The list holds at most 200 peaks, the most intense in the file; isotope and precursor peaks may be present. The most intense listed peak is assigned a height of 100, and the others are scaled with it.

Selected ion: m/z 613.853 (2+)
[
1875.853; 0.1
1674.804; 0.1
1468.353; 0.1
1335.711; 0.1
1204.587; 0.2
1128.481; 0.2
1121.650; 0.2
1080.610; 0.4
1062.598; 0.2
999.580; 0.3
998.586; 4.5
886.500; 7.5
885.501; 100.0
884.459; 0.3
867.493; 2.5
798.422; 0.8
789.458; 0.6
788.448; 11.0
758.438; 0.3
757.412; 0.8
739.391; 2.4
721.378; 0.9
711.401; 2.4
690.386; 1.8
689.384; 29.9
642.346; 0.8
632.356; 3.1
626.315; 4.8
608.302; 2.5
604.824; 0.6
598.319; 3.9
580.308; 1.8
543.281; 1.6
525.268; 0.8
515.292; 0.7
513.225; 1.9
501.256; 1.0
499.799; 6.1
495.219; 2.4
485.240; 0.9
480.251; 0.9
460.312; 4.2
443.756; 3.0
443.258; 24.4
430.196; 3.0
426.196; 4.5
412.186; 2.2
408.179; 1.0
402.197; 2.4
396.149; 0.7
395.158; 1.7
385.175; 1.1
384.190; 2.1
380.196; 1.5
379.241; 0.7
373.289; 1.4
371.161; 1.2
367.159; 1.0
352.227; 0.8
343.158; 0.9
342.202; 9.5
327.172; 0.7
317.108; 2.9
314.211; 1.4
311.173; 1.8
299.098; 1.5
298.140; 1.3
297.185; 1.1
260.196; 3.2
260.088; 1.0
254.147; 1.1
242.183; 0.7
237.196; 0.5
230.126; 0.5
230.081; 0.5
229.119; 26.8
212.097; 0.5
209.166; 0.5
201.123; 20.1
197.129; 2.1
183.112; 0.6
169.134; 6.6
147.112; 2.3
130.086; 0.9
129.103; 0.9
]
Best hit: DLLPVGGDSLLK (prob. 0.99)
Modified residues: none; Formula: C55H95N13O18; Monoisotopic mass: 1225.6918 Da; Explained intensity: 82%; Bonds covered: 8 of 11; Residues whose order the peaks leave open: D1-L2, G7-D8, S9-L10
Assignments: y1-H2O+ (129.103), y1-NH3+ (130.086), y1+ (147.112), int(PV-CO) (169.134), int(PV) (197.129), a2+ (201.123), b2+ (229.119), int(PVG) (254.147), int(GDS) (260.088), y2+ (260.196), int(PVGG) (311.173), a3+ (314.211), int(GGDS) (317.108), b3+ (342.202), int(PVGGD) (426.196), y9++ (443.258), y9++ isotope (443.756), y4+ (460.312), y10++ (499.799), int(PVGGDS) (513.225), y6+ (632.356), y7+ (689.384), y7+ isotope (690.386), y8+ (788.448), y8+ isotope (789.458), y9-H2O+ (867.493), y9+ (885.501), y9+ isotope (886.500), y10+ (998.586)

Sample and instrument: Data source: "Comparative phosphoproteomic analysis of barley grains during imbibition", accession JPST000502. Sample conditions: organism: Hordeum vulgare; strain: Golden Promise; material: embryo; extract: phosphopeptide enrichment (HAMMOC, titania). The proteins were cleaved with trypsin. The instrument in this experiment was TripleTOF 5600.